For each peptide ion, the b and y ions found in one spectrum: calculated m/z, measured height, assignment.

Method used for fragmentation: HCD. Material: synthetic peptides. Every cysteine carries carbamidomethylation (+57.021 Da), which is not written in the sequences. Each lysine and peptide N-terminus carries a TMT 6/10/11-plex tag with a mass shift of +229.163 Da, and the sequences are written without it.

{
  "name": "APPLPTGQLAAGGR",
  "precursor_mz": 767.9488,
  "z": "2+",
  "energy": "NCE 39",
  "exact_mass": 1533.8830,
  "peaks": {"175.119": [10, "y1"], "232.140": [2, "y2"], "289.162": [5, "y3"], "301.207": [100, "b1"], "360.199": [7, "y4"], "398.260": [14, "b2"], "431.236": [10, "y5"], "464.254": [25, "y10 2+"], "520.796": [3, "y11 2+"], "544.320": [8, "y6"], "569.322": [4, "y12 2+"], "608.397": [24, "b4"], "617.849": [53, "y13 2+"], "672.379": [3, "y7"], "729.400": [12, "y8"], "806.497": [1, "b6"], "830.448": [9, "y9"], "863.519": [1, "b7"], "927.501": [55, "y10"], "991.577": [2, "b8"], "1040.585": [8, "y11"], "1137.637": [18, "y12"], "1175.699": [1, "b10"], "1234.690": [37, "y13"]}
}

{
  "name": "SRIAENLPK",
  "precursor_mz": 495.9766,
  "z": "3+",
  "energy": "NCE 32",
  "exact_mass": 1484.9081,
  "peaks": {"237.168": [16, "y2 2+"], "293.710": [1, "y3 2+"], "317.202": [3, "b1"], "329.216": [2, "b4 2+"], "376.276": [12, "y1"], "393.737": [17, "b5 2+"], "450.759": [36, "b6 2+"], "473.328": [100, "y2"], "507.301": [26, "b7 2+"], "555.827": [2, "b8 2+"], "586.413": [5, "y3"], "700.456": [7, "y4"], "786.467": [1, "b5"], "829.498": [2, "y5"], "900.510": [7, "b6"], "1013.594": [6, "b7"]}
}

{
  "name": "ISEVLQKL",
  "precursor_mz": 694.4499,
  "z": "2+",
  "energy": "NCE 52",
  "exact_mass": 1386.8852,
  "peaks": {"343.254": [50, "b1"], "430.286": [42, "b2"], "489.360": [15, "y2"], "559.329": [100, "b3"], "617.418": [9, "y3"], "658.397": [27, "b4"], "730.502": [4, "y4"], "771.481": [8, "b5"], "899.540": [2, "b6"]}
}

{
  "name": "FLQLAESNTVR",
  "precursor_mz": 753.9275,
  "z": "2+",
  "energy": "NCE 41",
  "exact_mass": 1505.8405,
  "peaks": {"175.119": [90, "y1"], "274.187": [18, "y2"], "375.235": [11, "y3"], "377.239": [97, "b1"], "445.241": [1, "y8 2+"], "489.278": [7, "y4"], "490.323": [54, "b2"], "576.310": [44, "y5"], "618.381": [100, "b3"], "705.353": [8, "y6"], "731.465": [51, "b4"], "776.390": [23, "y7"], "802.502": [35, "b5"], "889.474": [19, "y8"], "931.545": [23, "b6"], "1017.532": [18, "y9"], "1018.577": [18, "b7"], "1130.616": [24, "y10"], "1132.620": [8, "b8"], "1233.668": [2, "b9"]}
}

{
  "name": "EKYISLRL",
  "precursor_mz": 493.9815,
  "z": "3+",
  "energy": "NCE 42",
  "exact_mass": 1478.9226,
  "peaks": {"132.102": [10, "y1"], "288.203": [13, "y2"], "358.739": [40, "b2 2+"], "359.213": [27, "b1"], "401.287": [7, "y3"], "440.271": [80, "b3 2+"], "488.319": [27, "y4"], "496.813": [77, "b4 2+"], "540.329": [100, "b5 2+"], "561.366": [17, "y7 2+"], "596.871": [37, "b6 2+"], "601.403": [13, "y5"], "716.471": [3, "b2"], "764.466": [13, "y6"]}
}